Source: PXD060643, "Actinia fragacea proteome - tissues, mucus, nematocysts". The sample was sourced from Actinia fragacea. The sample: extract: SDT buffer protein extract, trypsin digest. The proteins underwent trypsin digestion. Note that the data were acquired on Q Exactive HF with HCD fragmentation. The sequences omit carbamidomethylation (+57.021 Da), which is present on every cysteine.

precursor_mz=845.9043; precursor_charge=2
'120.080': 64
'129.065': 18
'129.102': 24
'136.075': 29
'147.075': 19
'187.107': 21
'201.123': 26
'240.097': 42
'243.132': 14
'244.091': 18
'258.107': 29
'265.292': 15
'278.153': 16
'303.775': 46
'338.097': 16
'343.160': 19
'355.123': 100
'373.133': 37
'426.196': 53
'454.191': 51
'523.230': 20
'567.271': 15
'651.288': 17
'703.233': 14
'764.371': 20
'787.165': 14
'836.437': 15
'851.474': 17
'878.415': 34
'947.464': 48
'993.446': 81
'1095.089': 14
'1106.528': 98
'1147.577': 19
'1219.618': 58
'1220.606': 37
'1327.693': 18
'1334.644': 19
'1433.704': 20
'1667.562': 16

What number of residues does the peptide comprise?
Residue count: 14.

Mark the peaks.
278.15: y2
523.23: y4
651.29: y5
764.37: y6
878.42: y7
993.45: y8
1106.53: y9
1219.62: y10
1433.70: y12
258.11: b2
373.13: b3
129.10: y1-H2O
240.10: b2-H2O
355.12: b3-H2O
454.19: b4-H2O
567.27: b5-H2O
244.09: int QD
343.16: int QDV

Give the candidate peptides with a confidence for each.
EQDVLIDNIQNMMK
Chance of being right: 99%

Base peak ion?
The ion observed at m/z 355.123 is b3-H2O. It represents the first 3 residues (EQD), charge 1+ after loss of water.

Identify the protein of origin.
Cilia- and flagella-associated protein 44 (LOC116291641, A0A6P8HPX1, Actinia tenebrosa), residues 1899 to 1912.

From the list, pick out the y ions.
y2, y4, y5, y6, y7, y8, y9, y10 and y12.

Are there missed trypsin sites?
Zero.